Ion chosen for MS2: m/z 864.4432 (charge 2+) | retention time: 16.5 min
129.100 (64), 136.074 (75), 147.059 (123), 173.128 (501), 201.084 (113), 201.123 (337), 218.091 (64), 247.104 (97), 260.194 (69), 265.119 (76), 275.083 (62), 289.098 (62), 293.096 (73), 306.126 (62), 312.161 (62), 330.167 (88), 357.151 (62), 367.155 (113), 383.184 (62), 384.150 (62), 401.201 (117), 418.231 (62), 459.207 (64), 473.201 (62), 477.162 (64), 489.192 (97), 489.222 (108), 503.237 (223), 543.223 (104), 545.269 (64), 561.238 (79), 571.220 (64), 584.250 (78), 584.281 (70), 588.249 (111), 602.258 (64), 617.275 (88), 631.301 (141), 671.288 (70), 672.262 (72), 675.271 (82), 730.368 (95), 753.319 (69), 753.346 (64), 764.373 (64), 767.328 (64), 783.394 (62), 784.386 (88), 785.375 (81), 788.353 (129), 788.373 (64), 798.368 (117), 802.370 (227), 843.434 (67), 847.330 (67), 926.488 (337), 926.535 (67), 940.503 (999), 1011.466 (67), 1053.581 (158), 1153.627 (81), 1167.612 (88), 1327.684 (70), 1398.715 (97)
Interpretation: TVEAC(cam)NLPIVQGPC(pam)R
Posterior probability: 70%
Precursor neutral mass: 1726.872 Da
Ions assigned: 173.128 is a2, 201.123 is b2, 312.161 is b3-H2O, 330.167 is b3, 401.201 is b4, 503.237 is y4, 543.223 is b5-H2O, 561.238 is b5, 631.301 is y5, 675.271 is b6, 730.368 is y6, 764.373 is y13²⁺, 788.353 is b7, 843.434 is y7, 940.503 is y8, 1053.581 is y9, 1167.612 is y10, 1327.684 is y11, 1398.715 is y12

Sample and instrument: Enzymatic digestion was performed using trypsin. Method used for fragmentation: HCD.